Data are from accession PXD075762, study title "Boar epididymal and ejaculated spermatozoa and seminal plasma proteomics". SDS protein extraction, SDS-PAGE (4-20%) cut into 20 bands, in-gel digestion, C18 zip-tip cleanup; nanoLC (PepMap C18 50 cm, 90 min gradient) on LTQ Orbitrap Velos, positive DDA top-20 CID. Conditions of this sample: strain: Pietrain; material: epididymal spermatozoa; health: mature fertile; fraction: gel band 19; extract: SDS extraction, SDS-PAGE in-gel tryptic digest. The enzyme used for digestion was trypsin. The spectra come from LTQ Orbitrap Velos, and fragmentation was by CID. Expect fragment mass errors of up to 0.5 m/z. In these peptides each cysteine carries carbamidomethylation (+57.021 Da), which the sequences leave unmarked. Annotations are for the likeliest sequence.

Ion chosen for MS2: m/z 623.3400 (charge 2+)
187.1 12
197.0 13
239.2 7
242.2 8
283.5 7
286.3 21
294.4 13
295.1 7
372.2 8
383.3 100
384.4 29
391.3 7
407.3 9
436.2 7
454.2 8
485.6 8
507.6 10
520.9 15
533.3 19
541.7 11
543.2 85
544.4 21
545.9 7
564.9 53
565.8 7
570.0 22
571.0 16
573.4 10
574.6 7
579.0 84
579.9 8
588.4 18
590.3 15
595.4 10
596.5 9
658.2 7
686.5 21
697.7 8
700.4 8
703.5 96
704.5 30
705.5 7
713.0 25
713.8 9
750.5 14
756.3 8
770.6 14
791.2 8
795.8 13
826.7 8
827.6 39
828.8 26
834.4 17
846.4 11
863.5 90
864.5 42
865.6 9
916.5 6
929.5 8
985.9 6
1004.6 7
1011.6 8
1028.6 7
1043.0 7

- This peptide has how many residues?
  Number of residues: 11.

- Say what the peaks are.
  242.2 -> b2 | 286.3 -> y3 | 383.3 -> y4 | 384.4 -> y4 13C | 533.3 -> b4 | 543.2 -> y5 | 544.4 -> y5 13C | 573.4 -> b5-NH3 | 579.0 -> b10++ | 590.3 -> b5 | 703.5 -> b6 | 704.5 -> b6 13C | 846.4 -> b7-NH3 | 863.5 -> b7 | 864.5 -> b7 13C | 1004.6 -> y9

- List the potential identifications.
  LKYQGLCPPVA, probable, 90%